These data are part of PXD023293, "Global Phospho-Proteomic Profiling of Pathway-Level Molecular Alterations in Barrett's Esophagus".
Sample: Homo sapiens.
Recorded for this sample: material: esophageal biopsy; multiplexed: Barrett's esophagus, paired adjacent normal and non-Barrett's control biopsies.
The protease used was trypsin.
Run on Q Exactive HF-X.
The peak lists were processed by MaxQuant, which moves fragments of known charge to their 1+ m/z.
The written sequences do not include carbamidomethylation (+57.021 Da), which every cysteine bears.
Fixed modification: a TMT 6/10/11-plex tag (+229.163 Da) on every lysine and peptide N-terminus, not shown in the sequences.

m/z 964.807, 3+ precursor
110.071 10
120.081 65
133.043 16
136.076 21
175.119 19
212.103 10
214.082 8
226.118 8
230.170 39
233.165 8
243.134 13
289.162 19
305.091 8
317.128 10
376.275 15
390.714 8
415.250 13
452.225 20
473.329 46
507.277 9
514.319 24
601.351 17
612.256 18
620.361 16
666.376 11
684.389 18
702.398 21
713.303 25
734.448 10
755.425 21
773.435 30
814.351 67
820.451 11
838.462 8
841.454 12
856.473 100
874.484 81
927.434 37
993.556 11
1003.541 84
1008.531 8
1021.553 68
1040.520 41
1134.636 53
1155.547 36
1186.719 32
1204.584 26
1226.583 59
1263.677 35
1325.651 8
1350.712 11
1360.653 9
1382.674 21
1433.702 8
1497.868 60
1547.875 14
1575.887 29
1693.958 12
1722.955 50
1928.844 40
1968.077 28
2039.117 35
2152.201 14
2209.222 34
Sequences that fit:
#1 GQVSTATFLESCGVADLITTCYGGR: very strong
Chemical formula: C120[13C]4H199N32[15N]O42S2
Calculated monoisotopic mass: 2891.3996 Da
Intensity explained: 66%
Protein: Glycerol-3-phosphate dehydrogenase 1-like protein (GPD1L, Q8N335)
Organism: Homo sapiens
Neutral mass: 2891.399 Da
Peak identities:
110.071 10 unassigned
120.081 65 immonium F
133.043 16 immonium C(cam)
136.076 21 immonium Y
175.119 19 y1
212.103 10 unassigned
214.082 8 unassigned
226.118 8 unassigned
230.170 39 whole tag
233.165 8 unassigned
243.134 13 int. LE
289.162 19 y3
305.091 8 int. SCG
317.128 10 int. CGV
376.275 15 unassigned
390.714 8 unassigned
415.250 13 b2
452.225 20 y4
473.329 46 unassigned
507.277 9 unassigned
514.319 24 b3
601.351 17 b4
612.256 18 y5
620.361 16 unassigned
666.376 11 unassigned
684.389 18 b5-H2O
702.398 21 b5
713.303 25 y6
734.448 10 unassigned
755.425 21 b6-H2O
773.435 30 b6
814.351 67 y7
820.451 11 unassigned
838.462 8 unassigned
841.454 12 unassigned
856.473 100 b7-H2O
874.484 81 b7
927.434 37 y8
993.556 11 a8
1003.541 84 b8-H2O
1008.531 8 unassigned
1021.553 68 b8
1040.520 41 y9
1134.636 53 b9
1155.547 36 y10
1186.719 32 unassigned
1204.584 26 unassigned
1226.583 59 y11
1263.677 35 b10
1325.651 8 y12
1350.712 11 b11
1360.653 9 unassigned
1382.674 21 y13
1433.702 8 unassigned
1497.868 60 unassigned
1547.875 14 unassigned
1575.887 29 unassigned
1693.958 12 unassigned
1722.955 50 unassigned
1928.844 40 unassigned
1968.077 28 unassigned
2039.117 35 unassigned
2152.201 14 unassigned
2209.222 34 unassigned